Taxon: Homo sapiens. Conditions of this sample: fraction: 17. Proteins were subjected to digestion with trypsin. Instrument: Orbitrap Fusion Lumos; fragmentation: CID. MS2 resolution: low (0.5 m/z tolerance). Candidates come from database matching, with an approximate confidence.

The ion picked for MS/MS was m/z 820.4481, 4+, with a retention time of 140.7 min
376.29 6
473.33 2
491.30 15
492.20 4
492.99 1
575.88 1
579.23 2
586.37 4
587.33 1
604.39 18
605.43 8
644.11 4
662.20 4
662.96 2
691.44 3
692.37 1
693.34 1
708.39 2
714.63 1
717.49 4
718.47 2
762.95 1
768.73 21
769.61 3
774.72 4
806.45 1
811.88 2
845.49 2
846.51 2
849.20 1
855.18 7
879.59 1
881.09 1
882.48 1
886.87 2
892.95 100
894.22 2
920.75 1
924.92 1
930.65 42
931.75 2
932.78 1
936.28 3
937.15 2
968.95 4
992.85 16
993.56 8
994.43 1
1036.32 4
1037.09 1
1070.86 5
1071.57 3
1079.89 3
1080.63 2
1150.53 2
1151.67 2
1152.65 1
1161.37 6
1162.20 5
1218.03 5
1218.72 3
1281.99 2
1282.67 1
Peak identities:
ion	m/z
y1	376.29
y2-H2O	473.33
y2	491.30
y2 M+1	492.20
y3-H2O	586.37
y3-H2O M+1	587.33
y3	604.39
y3 M+1	605.43
b9^2	644.11
y4	717.49
b14^2	936.28
b15^2	992.85
b16^2	1036.32
b17^2	1079.89
b18^2	1161.37
Putative peptide: (+229.16)-VC(+57.02)TQLLVSRPDEENISSYLQLIDK(+229.16) - 0.99
Modifications: a TMT 6/10/11-plex tag on the N-terminus, carbamidomethylation on C2 and a TMT 6/10/11-plex tag on K24; Theoretical neutral mass: 3277.7634 Da; Intensity explained: 27%; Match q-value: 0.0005; Protein: Protein Smaug homolog 1 (SAMD4A, Q9UPU9); Position in protein: 504-527; Neutral mass: 3277.763 Da; Order not shown by the fragments: V1-R9, P10-N14, L19-Q20